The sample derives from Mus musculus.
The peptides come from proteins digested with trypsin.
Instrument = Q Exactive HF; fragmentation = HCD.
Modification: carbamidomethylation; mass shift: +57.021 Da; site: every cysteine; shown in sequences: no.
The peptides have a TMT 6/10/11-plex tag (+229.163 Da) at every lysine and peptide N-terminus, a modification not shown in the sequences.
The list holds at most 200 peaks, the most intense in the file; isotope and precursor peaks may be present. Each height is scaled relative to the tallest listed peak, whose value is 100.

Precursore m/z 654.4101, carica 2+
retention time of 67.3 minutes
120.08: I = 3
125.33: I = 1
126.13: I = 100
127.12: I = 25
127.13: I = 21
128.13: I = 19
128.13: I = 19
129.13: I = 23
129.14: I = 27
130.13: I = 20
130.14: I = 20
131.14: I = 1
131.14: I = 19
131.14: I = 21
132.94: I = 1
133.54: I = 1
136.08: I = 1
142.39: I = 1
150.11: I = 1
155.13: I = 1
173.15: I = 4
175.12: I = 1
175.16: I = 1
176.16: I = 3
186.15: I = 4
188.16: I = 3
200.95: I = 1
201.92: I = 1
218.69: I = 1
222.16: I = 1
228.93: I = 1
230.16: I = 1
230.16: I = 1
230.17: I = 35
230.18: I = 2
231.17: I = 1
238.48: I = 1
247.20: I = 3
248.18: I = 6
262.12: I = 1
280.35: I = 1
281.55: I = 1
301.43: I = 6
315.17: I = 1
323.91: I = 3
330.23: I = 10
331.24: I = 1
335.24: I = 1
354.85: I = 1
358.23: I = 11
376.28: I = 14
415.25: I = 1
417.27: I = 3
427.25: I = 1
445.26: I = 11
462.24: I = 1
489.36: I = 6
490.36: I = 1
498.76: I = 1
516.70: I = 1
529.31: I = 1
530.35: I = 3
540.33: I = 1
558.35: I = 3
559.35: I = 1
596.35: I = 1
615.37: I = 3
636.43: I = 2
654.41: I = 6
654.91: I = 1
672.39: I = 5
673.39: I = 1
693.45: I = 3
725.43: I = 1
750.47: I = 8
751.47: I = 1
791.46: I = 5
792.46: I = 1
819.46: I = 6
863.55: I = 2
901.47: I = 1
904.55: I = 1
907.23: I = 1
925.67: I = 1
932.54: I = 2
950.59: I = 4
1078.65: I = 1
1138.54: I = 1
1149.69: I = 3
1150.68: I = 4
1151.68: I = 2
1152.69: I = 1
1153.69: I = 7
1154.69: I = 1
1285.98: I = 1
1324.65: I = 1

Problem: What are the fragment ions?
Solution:
376.28	y1
489.36	y2
636.43	y3
693.45	y4
750.47	y5
863.55	y6
950.59	y7
358.23	b1
445.26	b2
558.35	b3
615.37	b4
672.39	b5
819.46	b6
932.54	b7
427.25	b2-H2O
540.33	b3-H2O
330.23	a1
417.27	a2
530.35	a3
791.46	a6
904.55	a7
654.41	precursor++
262.12	internal-GGF
315.17	internal-SLGG
120.08	imm. F
230.17	tag ion
126.13	reporter ion
127.12	reporter ion
127.13	reporter ion
128.13	reporter ion
128.13	reporter ion
129.13	reporter ion
129.14	reporter ion
130.13	reporter ion
130.14	reporter ion
131.14	reporter ion
131.14	reporter ion
131.14	reporter ion
231.17	tag ion 13C
331.24	a1 13C
490.36	y2 13C
559.35	b3 13C
654.91	precursor++ 13C
673.39	b5 13C
751.47	y5 13C
792.46	a6 13C

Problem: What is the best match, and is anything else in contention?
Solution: QSLGGFLK, secure, 99%

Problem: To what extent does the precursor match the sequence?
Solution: +3.2 ppm, based on a calculated m/z of 654.4080.